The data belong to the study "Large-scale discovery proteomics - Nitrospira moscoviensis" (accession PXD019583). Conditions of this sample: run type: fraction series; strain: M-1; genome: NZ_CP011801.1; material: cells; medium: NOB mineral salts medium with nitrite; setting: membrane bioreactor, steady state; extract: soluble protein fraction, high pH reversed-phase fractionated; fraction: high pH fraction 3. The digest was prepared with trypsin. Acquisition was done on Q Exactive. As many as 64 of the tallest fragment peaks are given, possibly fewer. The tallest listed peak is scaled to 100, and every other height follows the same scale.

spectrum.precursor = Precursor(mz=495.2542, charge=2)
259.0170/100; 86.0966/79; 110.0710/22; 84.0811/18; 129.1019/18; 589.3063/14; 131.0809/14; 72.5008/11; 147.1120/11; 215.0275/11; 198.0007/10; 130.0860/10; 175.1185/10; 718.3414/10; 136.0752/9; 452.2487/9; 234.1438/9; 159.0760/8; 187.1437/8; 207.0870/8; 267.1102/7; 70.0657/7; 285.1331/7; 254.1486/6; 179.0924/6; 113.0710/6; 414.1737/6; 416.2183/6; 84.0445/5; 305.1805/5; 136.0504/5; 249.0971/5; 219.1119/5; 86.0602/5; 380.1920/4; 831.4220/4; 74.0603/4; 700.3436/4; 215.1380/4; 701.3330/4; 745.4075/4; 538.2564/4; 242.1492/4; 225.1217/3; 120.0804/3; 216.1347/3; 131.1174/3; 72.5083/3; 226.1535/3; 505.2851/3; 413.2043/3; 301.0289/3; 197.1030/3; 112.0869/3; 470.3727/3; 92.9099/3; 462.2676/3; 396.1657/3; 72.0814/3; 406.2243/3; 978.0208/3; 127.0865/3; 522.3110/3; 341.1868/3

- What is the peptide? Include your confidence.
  {"GTIEHFASK": 0.99}

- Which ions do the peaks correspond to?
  {"immonium T": 74.0603, "immonium E-H2O": 84.0445, "immonium K-NH3": 84.0811, "immonium L/I": 86.0966, "immonium H": 110.0710, "immonium F": 120.0804, "y1-H2O": 129.1019, "y1-NH3": 130.0860, "a2": 131.0809, "y1": 147.1120, "b2": 159.0760, "internal-TI-CO": 187.1437, "internal-TI": 215.1380, "y2-H2O": 216.1347, "internal-FA": 219.1119, "y2": 234.1438, "b3-H2O": 254.1486, "internal-HF": 285.1331, "y3": 305.1805, "internal-IEH": 380.1920, "internal-EHF-H2O": 396.1657, "internal-EHF": 414.1737, "y7²⁺": 416.2183, "y4": 452.2487, "b5": 538.2564, "y5": 589.3063, "y6-H2O": 700.3436, "y6": 718.3414, "y7": 831.4220}

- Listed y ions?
  y1, y2, y3, y4, y5, y6 and y7.